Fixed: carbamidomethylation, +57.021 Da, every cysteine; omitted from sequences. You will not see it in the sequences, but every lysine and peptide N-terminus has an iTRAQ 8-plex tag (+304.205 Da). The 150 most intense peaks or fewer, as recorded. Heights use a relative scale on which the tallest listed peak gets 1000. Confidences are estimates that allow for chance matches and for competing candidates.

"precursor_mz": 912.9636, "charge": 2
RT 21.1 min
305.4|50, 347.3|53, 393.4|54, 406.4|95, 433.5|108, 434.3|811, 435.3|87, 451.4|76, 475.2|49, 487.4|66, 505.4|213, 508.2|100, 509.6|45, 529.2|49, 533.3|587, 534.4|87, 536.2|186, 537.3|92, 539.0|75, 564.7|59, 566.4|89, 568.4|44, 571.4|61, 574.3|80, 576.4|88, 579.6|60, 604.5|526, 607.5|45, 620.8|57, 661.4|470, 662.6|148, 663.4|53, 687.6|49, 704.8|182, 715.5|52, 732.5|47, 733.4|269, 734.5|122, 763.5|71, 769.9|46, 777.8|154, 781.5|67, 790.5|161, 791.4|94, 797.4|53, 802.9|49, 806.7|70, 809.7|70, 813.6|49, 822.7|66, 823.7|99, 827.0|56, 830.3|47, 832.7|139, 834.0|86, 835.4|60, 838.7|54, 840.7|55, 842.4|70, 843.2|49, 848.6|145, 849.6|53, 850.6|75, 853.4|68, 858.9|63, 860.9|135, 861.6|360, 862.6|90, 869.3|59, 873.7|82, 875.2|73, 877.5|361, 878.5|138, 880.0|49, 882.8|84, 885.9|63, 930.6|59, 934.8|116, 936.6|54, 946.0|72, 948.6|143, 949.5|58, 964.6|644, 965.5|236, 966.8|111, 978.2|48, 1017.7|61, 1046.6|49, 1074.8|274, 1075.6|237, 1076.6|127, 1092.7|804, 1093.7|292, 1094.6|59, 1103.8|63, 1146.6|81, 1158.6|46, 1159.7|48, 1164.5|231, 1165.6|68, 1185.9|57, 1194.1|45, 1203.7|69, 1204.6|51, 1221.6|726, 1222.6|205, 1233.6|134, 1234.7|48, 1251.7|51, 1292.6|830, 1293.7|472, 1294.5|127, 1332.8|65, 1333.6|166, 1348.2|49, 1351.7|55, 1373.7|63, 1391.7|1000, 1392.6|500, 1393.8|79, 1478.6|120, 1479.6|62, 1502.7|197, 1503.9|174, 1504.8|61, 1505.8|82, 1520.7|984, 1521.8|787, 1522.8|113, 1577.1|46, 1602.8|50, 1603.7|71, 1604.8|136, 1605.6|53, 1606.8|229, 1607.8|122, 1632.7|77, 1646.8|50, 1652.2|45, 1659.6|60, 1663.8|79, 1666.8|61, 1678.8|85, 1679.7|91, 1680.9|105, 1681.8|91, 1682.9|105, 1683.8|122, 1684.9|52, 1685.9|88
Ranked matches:
1. EVAEQSSESVQTAR (99%)
Chemical formula: C67[13C]7H125N22[15N]O30
Backbone bonds with an ion: 11 of 13
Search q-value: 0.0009
Protein match: Epsin 2 (Epn2, F1LQ45)
Order not shown by the fragments: T12-R14
Fragment annotation: 347.3 (y3) | 475.2 (y4) | 574.3 (y5) | 661.4 (y6) | 790.5 (y7) | 877.5 (y8) | 964.6 (y9) | 1092.7 (y10) | 1221.6 (y11) | 1292.6 (y12) | 1391.7 (y13) | 434.3 (b1) | 533.3 (b2) | 604.5 (b3) | 733.4 (b4) | 861.6 (b5) | 948.6 (b6) | 1164.5 (b8) | 1251.7 (b9) | 1478.6 (b11) | 1373.7 (y13-H2O) | 715.5 (b4-H2O) | 1146.6 (b8-H2O) | 1233.6 (b9-H2O) | 1332.8 (b10-H2O) | 1333.6 (b10-NH3) | 1632.7 (b13-H2O) | 406.4 (a1) | 505.4 (a2) | 576.4 (a3) | 435.3 (b1 isotope) | 534.4 (b2 isotope) | 662.6 (y6 isotope) | 734.5 (b4 isotope) | 791.4 (y7 isotope) | 862.6 (b5 isotope) | 878.5 (y8 isotope) | 949.5 (b6 isotope) | 965.5 (y9 isotope) | 1093.7 (y10 isotope) | 1165.6 (b8 isotope) | 1222.6 (y11 isotope) | 1293.7 (y12 isotope) | 1392.6 (y13 isotope) | 1479.6 (b11 isotope)

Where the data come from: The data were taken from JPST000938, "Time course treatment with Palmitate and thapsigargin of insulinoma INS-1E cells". Taxonomy: Rattus rattus. Conditions of this sample: material: INS-1E insulinoma cells; strain: INS-1E. Cleavage enzyme: trypsin. Which instrument and fragmentation? LTQ Orbitrap Velos and CID. Fragment m/z values are accurate only to about 0.5.